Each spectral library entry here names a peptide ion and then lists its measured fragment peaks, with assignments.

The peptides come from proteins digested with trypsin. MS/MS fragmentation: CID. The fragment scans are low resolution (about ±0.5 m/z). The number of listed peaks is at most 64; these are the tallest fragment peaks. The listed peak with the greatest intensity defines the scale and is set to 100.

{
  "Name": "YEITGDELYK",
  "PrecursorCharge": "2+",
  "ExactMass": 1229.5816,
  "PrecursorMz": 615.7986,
  "peakList": [[938.25,100,"y8"],[292.98,74,"b2"],[825.12,63,"y7"],[939.23,54,"y8 iso1"],[607.27,45],[606.36,42,"precursor-H2O^2"],[264.97,36,"a2"],[724.10,34,"y6"],[598.83,33],[826.15,30,"y7 iso1"],[597.89,25],[596.98,21],[502.68,19],[406.00,19,"b3"],[725.09,19,"y6 iso1"],[940.24,17],[599.82,15],[293.93,13],[462.32,13],[551.98,13,"y4"],[507.04,13,"b4"],[407.06,12],[538.03,12],[516.45,12],[604.80,12],[827.14,12],[701.02,11],[595.18,11],[202.06,11],[558.76,11],[745.16,11],[763.59,10],[539.12,10],[588.85,10],[512.00,10],[608.23,9],[624.24,9],[465.31,9],[568.96,8],[675.01,8],[486.14,8],[593.53,8],[489.06,8,"b4-H2O"],[403.97,8,"y7-H2O^2"],[469.35,8],[667.07,7,"y5"],[979.13,7],[785.32,7],[310.13,7,"y2"],[674.28,7],[398.94,7],[590.20,7],[592.31,6],[726.10,6],[467.35,6],[582.05,6],[702.00,6],[559.99,6],[570.77,6],[602.96,6],[536.01,6,"a5"],[448.08,6],[483.95,6],[535.13,6,"y4-NH3"]]
}
Assignment confidence: 99%

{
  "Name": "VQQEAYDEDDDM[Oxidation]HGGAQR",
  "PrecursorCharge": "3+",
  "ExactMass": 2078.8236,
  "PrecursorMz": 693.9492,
  "peakList": [[918.28,100],[926.74,100,"y16^2"],[927.59,92],[798.22,49,"y14^2"],[862.84,46,"y15^2"],[919.15,42],[675.85,42],[682.29,36],[684.70,35],[681.34,29,"y12^2"],[676.86,29],[685.80,25],[799.21,23],[863.73,23],[762.73,21,"y13^2"],[763.73,20],[655.07,18,"b11^2 or y17-H2O^3"],[228.07,15,"b2"],[660.99,15,"y17^3"],[682.96,12],[919.94,12],[645.79,12,"b11-H2O^2"],[672.74,11,"y12-NH3^2 or y12-H2O^2"],[646.50,11],[618.12,11],[928.44,10],[662.49,9],[663.70,9],[562.34,9],[854.16,9,"b15^2 or y15-H2O^2"],[612.52,8],[614.20,7],[606.49,7],[586.40,7],[666.69,7],[687.73,6],[677.74,6],[485.00,6],[623.71,6,"y11^2"],[661.61,6],[559.16,6,"y10^2"],[594.11,6],[909.73,5],[658.70,5],[983.12,5],[211.04,5],[624.88,5],[599.59,5],[640.16,5],[501.53,5],[686.64,5],[626.44,5],[487.98,5],[828.23,4],[673.71,4],[649.13,4],[671.81,4],[536.29,4],[598.85,4],[674.67,4],[538.99,4],[631.31,4],[486.04,4],[651.07,4]]
}
Assignment confidence: 99%